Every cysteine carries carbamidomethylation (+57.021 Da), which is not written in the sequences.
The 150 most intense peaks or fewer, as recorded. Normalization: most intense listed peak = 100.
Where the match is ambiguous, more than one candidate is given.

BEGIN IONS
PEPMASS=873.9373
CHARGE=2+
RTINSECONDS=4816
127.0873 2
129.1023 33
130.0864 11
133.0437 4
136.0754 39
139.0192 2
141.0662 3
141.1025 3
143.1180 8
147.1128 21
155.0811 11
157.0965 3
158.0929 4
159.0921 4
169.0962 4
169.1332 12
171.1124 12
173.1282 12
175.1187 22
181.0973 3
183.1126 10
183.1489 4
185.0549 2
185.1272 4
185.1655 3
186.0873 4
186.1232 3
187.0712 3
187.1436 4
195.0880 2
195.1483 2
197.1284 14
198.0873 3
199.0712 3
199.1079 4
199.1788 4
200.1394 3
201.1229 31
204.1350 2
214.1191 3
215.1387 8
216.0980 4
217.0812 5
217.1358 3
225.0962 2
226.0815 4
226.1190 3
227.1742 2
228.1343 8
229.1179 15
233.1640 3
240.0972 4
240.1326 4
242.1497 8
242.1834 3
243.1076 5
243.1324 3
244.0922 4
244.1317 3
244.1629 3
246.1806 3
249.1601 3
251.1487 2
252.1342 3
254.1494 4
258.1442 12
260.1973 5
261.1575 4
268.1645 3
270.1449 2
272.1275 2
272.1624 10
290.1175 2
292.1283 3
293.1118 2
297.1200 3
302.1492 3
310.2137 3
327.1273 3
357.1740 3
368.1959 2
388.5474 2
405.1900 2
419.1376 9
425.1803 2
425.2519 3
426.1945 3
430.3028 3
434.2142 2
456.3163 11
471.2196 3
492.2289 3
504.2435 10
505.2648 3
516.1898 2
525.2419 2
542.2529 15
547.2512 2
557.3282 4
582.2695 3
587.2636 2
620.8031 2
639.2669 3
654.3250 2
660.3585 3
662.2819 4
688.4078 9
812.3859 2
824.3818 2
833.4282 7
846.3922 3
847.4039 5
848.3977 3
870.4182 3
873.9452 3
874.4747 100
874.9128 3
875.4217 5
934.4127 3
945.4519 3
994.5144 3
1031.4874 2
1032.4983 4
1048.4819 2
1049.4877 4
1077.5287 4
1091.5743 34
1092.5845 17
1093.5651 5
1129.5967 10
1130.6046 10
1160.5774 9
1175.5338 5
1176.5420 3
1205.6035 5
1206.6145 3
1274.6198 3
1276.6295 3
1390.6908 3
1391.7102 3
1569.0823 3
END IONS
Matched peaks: y1 +K (147.1128); y2 +V (246.1806); y4 +AL (430.3028); y9 (994.5144); y10 +P (1091.5743); y11 +N (1205.6035); y12 +A (1276.6295); y13 +N (1390.6908); b2 +DL (229.1179); b3 +Q (357.1740); b4 +N (471.2196); b5 +A (542.2529); y1-H2O (129.1023); y1-NH3 (130.0864); b6-NH3 (639.2669); a2 (201.1229); int PSSFQ (547.2512); y10 isotope (1092.5845); y11 isotope (1206.6145)
First choice: DLQNANPSSFQDALVK (0.99)
Theoretical neutral mass: 1745.8584 Da | Share of listed intensity explained: 24% | Bonds covered: 9 of 15 | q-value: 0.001

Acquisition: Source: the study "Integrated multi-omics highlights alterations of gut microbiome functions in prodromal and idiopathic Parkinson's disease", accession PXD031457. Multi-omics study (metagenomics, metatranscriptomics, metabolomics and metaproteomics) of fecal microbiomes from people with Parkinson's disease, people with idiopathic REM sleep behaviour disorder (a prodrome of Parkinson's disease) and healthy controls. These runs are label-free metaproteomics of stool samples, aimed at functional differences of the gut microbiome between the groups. Experimental condition: organism: human gut metagenome; material: feces. Digestion was done with trypsin. Spectra were acquired on Q Exactive HF.